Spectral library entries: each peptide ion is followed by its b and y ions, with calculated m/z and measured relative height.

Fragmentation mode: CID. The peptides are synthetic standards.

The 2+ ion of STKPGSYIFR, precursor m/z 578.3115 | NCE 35
175.119 [0.3] "y1"
189.087 [0.5] "b2"
236.132 [0.2] "b5(2+)"
317.182 [2.5] "b3"
322.187 [0.6] "y2"
343.187 [0.1] "y5(2+)"
361.179 [0.1] "b7(2+)"
414.235 [0.9] "b4"
420.224 [2.6] "y7(2+)"
435.271 [0.8] "y3"
471.256 [0.2] "b5"
484.272 [30.7] "y8(2+)"
534.795 [1.3] "y9(2+)"
558.288 [0.7] "b6"
598.335 [1.2] "y4"
685.367 [1.1] "y5"
721.352 [0.3] "b7"
742.388 [4.1] "y6"
834.436 [0.3] "b8"
839.441 [100.0] "y7"
967.536 [1.7] "y8"
981.504 [0.7] "b9"
1068.584 [0.1] "y9"

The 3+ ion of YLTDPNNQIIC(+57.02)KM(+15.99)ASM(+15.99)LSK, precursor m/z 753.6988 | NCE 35
234.145 [0.1] "y2"
277.155 [6.2] "b2"
347.229 [0.3] "y3"
378.202 [2.8] "b3"
400.188 [0.9] "y7(2+)"
464.236 [0.2] "y8(2+)"
493.229 [5.5] "b4"
494.264 [1.5] "y4"
544.251 [2.6] "y9(2+)"
581.296 [0.6] "y5"
600.793 [1.7] "y10(2+)"
657.335 [2.4] "y11(2+)"
704.325 [4.0] "b6"
778.386 [1.1] "y13(2+)"
799.369 [1.6] "y7"
818.368 [1.0] "b7"
835.407 [2.5] "y14(2+)"
883.934 [58.9] "y15(2+)"
927.464 [1.8] "y8"
956.934 [0.9] "b16(2+)"
991.971 [100.0] "y17(2+)"
1056.992 [0.6] "b18(2+)"
1059.510 [0.3] "b9"
1087.495 [1.2] "y9"
1200.578 [0.3] "y10"
1313.663 [0.1] "y11"
1332.625 [0.5] "b11"
1441.721 [0.1] "y12"
1555.764 [0.1] "y13"

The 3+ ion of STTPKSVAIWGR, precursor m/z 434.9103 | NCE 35
175.119 [4.2] "y1"
189.087 [11.5] "b2"
209.614 [15.1] "y3(2+)"
232.140 [26.3] "y2"
258.145 [0.8] "b5(2+)"
266.156 [32.3] "y4(2+)"
290.135 [3.0] "b3"
301.661 [15.3] "b6(2+)"
301.674 [15.3] "y5(2+)"
351.195 [7.5] "b7(2+)"
351.208 [7.5] "y6(2+)"
386.714 [30.7] "b8(2+)"
394.724 [1.7] "y7(2+)"
418.220 [100.0] "y3"
443.256 [7.9] "b9(2+)"
458.772 [4.8] "y8(2+)"
507.298 [29.8] "y9(2+)"
515.282 [1.8] "b5"
531.304 [31.0] "y4"
536.295 [21.0] "b10(2+)"
557.822 [56.1] "y10(2+)"
564.806 [1.7] "b11(2+)"
602.314 [13.8] "b6"
602.341 [13.8] "y5"
608.346 [1.6] "y11(2+)"
701.383 [12.0] "b7"
701.409 [12.0] "y6"
772.420 [40.3] "b8"
788.441 [0.7] "y7"
885.504 [10.0] "b9"

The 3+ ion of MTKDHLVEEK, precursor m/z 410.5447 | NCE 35
147.113 [9.6] "y1"
181.099 [0.5] "b3(2+)"
203.103 [0.5] "y3(2+)"
233.095 [7.1] "b2"
276.155 [10.0] "y2"
307.142 [10.8] "b5(2+)"
309.179 [12.5] "y5(2+)"
361.190 [6.0] "b3"
363.684 [15.5] "b6(2+)"
377.708 [28.0] "y6(2+)"
413.218 [1.0] "b7(2+)"
435.222 [8.3] "y7(2+)"
476.217 [8.3] "b4"
477.739 [12.5] "b8(2+)"
499.269 [36.4] "y8(2+)"
504.266 [33.6] "y4"
542.261 [29.4] "b9(2+)"
549.793 [100.0] "y9(2+)"
613.276 [8.1] "b5"
617.350 [7.2] "y5"
726.360 [1.3] "b6"
754.409 [1.7] "y6"
825.429 [2.2] "b7"
869.436 [3.0] "y7"
954.471 [0.6] "b8"

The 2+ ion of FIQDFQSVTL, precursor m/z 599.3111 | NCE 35
233.150 [35.1] "y2"
261.160 [2.5] "b2"
332.218 [1.2] "y3"
389.218 [4.8] "b3"
419.250 [55.1] "y4"
504.245 [4.4] "b4"
547.309 [24.1] "y5"
651.314 [24.0] "b5"
694.377 [2.1] "y6"
779.372 [100.0] "b6"
809.404 [3.2] "y7"
866.404 [2.7] "b7"
937.463 [2.6] "y8"
965.473 [24.1] "b8"
1050.547 [0.3] "y9"
1066.520 [7.6] "b9"

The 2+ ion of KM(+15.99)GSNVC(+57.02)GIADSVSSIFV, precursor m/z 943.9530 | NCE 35
265.155 [2.0] "y2"
276.138 [0.9] "b2"
333.159 [0.7] "b3"
378.239 [2.3] "y3"
420.191 [2.6] "b4"
465.271 [3.2] "y4"
482.223 [1.6] "b9(2+)"
534.234 [6.7] "b5"
552.303 [10.3] "y5"
575.255 [2.2] "b11(2+)"
618.771 [3.4] "b12(2+)"
633.302 [33.4] "b6"
651.371 [5.9] "y6"
668.305 [11.4] "b13(2+)"
711.821 [9.7] "b14(2+)"
738.403 [11.7] "y7"
755.337 [18.8] "b15(2+)"
811.879 [61.8] "b16(2+)"
850.355 [11.3] "b8"
853.430 [26.3] "y8"
885.413 [100.0] "b17(2+)"
924.467 [22.0] "y9"
963.439 [76.8] "b9"
1034.476 [33.0] "b10"
1037.551 [1.7] "y10"
1094.573 [6.8] "y11"
1149.503 [29.8] "b11"
1236.535 [10.2] "b12"
1254.604 [16.2] "y12"
1335.603 [47.0] "b13"
1353.672 [2.8] "y13"
1422.635 [16.1] "b14"
1467.715 [1.4] "y14"
1509.667 [9.8] "b15"
1554.747 [0.5] "y15"
1611.768 [2.1] "y16"
1622.751 [15.8] "b16"
1758.804 [0.1] "y17"
1769.820 [0.1] "b17"

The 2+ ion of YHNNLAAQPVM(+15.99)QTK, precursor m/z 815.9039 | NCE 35
248.160 [0.9] "y2"
301.130 [22.8] "b2"
376.219 [2.3] "y3"
415.172 [6.0] "b3"
424.221 [0.3] "y7(2+)"
495.258 [0.3] "y9(2+)"
505.246 [1.4] "b9(2+)"
523.254 [10.1] "y4"
529.215 [5.9] "b4"
554.780 [0.2] "b10(2+)"
622.323 [1.7] "y5"
628.298 [0.4] "b11(2+)"
642.299 [32.8] "b5"
665.843 [0.5] "y12(2+)"
692.327 [0.5] "b12(2+)"
713.337 [28.6] "b6"
719.376 [90.9] "y6"
734.372 [16.4] "y13(2+)"
742.851 [2.9] "b13(2+)"
784.374 [100.0] "b7"
847.434 [10.2] "y7"
912.432 [70.6] "b8"
918.471 [41.7] "y8"
989.508 [55.6] "y9"
1009.485 [1.1] "b9"
1102.593 [10.0] "y10"
1108.553 [11.3] "b10"
1216.635 [13.2] "y11"
1255.589 [4.6] "b11"
1330.678 [34.5] "y12"
1383.647 [2.9] "b12"
1467.737 [0.5] "y13"
1484.695 [1.2] "b13"

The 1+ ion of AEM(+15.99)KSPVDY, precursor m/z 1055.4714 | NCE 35
348.122 [10.3] "b3"
396.177 [0.5] "y3"
476.217 [34.3] "b4"
493.229 [8.4] "y4"
563.249 [66.5] "b5"
580.261 [19.8] "y5"
660.302 [2.9] "b6"
708.356 [15.2] "y6"
759.371 [36.6] "b7"
855.392 [35.2] "y7"
874.398 [100.0] "b8"
984.434 [0.7] "y8"